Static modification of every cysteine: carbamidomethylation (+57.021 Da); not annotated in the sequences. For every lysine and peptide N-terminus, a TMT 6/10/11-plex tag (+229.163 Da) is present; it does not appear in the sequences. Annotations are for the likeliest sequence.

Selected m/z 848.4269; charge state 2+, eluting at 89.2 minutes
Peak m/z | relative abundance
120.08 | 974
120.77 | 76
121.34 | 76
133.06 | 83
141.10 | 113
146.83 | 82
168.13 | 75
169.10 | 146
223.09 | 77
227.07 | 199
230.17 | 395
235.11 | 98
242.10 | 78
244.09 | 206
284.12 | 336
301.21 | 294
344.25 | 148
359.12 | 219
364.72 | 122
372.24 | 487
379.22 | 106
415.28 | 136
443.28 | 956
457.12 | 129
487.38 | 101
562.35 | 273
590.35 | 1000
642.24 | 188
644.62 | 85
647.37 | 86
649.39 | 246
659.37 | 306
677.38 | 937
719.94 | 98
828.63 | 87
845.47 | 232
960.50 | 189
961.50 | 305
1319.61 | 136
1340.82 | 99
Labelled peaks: 301.21 (b1), 372.24 (b2), 443.28 (b3), 590.35 (b4), 677.38 (b5), 845.47 (b7), 960.50 (b8), 659.37 (b5-H2O), 344.25 (a2), 415.28 (a3), 562.35 (a4), 649.39 (a5), 141.10 (internal PA-CO), 169.10 (internal PA), 235.11 (internal FS), 244.09 (internal DQ), 284.12 (internal PAD), 359.12 (internal DQD), 642.24 (internal PADQDD), 120.08 (immonium F), 230.17 (intact tag)
ID: AAAFSPADQDDFVI
Confidence: 0.99
Modifications: only the fixed ones | Calculated mass: 1694.8355 Da | Mass error: +2.2 ppm | Bond coverage: 7 of 13 | Source protein: SH3 domain-binding protein 4 (SH3BP4, Q9P0V3) | Species: Homo sapiens | Neutral mass: 1694.839 Da | Stretches of unproven order: P6-A7, Q9-I14

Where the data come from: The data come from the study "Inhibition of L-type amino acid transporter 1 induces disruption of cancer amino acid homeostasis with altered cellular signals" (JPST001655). The sample was taken from Homo sapiens. Conditions of this sample: material: biliary tract cancer cells; strain: KKU-213; time: 30 min; extract: Fe(III)-IMAC phosphopeptide enrichment. Peptides were produced with trypsin as the protease. MS/MS acquired on Q Exactive.